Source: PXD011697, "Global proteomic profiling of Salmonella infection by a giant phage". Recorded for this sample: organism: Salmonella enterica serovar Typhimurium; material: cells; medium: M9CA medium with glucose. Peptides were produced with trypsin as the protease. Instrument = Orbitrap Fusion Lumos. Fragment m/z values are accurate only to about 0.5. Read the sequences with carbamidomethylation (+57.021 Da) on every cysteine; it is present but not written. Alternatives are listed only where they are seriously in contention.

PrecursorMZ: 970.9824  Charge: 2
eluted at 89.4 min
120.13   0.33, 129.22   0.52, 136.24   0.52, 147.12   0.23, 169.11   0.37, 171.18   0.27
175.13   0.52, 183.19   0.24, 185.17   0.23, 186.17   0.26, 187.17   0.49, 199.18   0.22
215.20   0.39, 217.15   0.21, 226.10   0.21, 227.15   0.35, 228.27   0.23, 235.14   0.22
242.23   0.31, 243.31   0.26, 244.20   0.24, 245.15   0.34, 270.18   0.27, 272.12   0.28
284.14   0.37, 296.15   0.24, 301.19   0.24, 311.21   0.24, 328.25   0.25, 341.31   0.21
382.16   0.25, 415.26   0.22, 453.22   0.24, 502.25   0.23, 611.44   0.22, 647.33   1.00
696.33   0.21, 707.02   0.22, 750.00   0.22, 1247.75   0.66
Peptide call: LQSM(+15.99)M(+15.99)APFSGLVPEVFR
Match confidence: high
Precursor mass error: -1.7 ppm | Bonds covered: 5 of 16 | Order taken from the database: L1-Q2, S3-A6, P7-F8, S9-V12, P13-F16
Ion assignments:
120.13   0.33 = imm(F), 129.22   0.52 = unassigned, 136.24   0.52 = unassigned, 147.12   0.23 = unassigned, 169.11   0.37 = unassigned, 171.18   0.27 = unassigned
175.13   0.52 = y1, 183.19   0.24 = unassigned, 185.17   0.23 = unassigned, 186.17   0.26 = unassigned, 187.17   0.49 = unassigned, 199.18   0.22 = unassigned
215.20   0.39 = unassigned, 217.15   0.21 = unassigned, 226.10   0.21 = unassigned, 227.15   0.35 = unassigned, 228.27   0.23 = unassigned, 235.14   0.22 = unassigned
242.23   0.31 = b2, 243.31   0.26 = unassigned, 244.20   0.24 = unassigned, 245.15   0.34 = unassigned, 270.18   0.27 = unassigned, 272.12   0.28 = unassigned
284.14   0.37 = unassigned, 296.15   0.24 = unassigned, 301.19   0.24 = a3, 311.21   0.24 = b3-H2O, 328.25   0.25 = unassigned, 341.31   0.21 = unassigned
382.16   0.25 = unassigned, 415.26   0.22 = unassigned, 453.22   0.24 = unassigned, 502.25   0.23 = y9++, 611.44   0.22 = unassigned, 647.33   1.00 = y5
696.33   0.21 = unassigned, 707.02   0.22 = unassigned, 750.00   0.22 = unassigned, 1247.75   0.66 = y11